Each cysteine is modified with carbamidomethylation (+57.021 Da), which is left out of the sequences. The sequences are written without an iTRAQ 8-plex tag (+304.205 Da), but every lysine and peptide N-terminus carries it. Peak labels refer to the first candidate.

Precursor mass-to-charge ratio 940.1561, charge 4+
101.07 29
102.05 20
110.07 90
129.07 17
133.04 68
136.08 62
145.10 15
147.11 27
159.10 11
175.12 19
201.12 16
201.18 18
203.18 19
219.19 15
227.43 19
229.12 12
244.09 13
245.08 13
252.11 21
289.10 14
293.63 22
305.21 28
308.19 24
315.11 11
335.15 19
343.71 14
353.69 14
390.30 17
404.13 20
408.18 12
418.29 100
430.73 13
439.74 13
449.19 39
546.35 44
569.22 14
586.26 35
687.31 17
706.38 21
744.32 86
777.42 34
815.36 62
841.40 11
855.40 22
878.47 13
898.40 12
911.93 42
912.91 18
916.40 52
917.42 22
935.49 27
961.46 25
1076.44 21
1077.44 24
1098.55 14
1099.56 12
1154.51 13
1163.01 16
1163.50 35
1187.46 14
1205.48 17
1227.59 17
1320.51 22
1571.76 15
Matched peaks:
- y1 +R, 175.12
- y2 +C, 335.15
- y3 +N, 449.19
- y4 +H, 586.26
- y4²⁺, 293.63
- y5 +T, 687.31
- y6 +G, 744.32
- y7 +A, 815.36
- y7²⁺, 408.18
- y8 +T, 916.40
- y9 +C, 1076.44
- y10 +E, 1205.48
- y11 +D, 1320.51
- b1 +I, 418.29
- b2 +Q, 546.35
- b3 +C, 706.38
- b4 +A, 777.42
- b5 +T, 878.47
- b6 +G, 935.49
- b7 +Y, 1098.55
- b8 +E, 1227.59
- b11 +QSE, 1571.76
- b13²⁺ +HN, 911.93
- b14²⁺ +V, 961.46
- b17²⁺ +CQD, 1163.01
- y4-NH3, 569.22
- y8-H2O, 898.40
- y10-H2O, 1187.46
- b17-NH3²⁺, 1154.51
- a1, 390.30
- int. AG, 129.07
- int. DI-CO, 201.12
- int. DI, 229.12
- int. QD, 244.09
- int. DE, 245.08
- int. HN, 252.11
- int. QC, 289.10
- int. CQD, 404.13
- imm Q, 101.07
- imm E, 102.05
- imm H, 110.07
- imm C(cam), 133.04
- imm Y, 136.08
- whole tag, 305.21
- y9 iso1, 1077.44
- b17²⁺ iso1, 1163.50
Candidate peptides:
#1 IQCATGYEQSEHNVCQDIDECTAGTHNCR	very high
PTMs: only the fixed ones
Error: +0.7 ppm
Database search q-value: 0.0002
Measured neutral mass: 3756.595 Da
Residues the ladder does not order: Q9-E11, H12-N13, C15-D17

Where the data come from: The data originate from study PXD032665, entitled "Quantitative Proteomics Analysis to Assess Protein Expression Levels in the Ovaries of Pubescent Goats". Species: Capra hircus. Conditions of this sample: strain: Anhui white goat; material: ovary; itraq mix: prepubertal and pubertal ovaries. enzyme=trypsin. The instrument in this experiment was Q Exactive HF.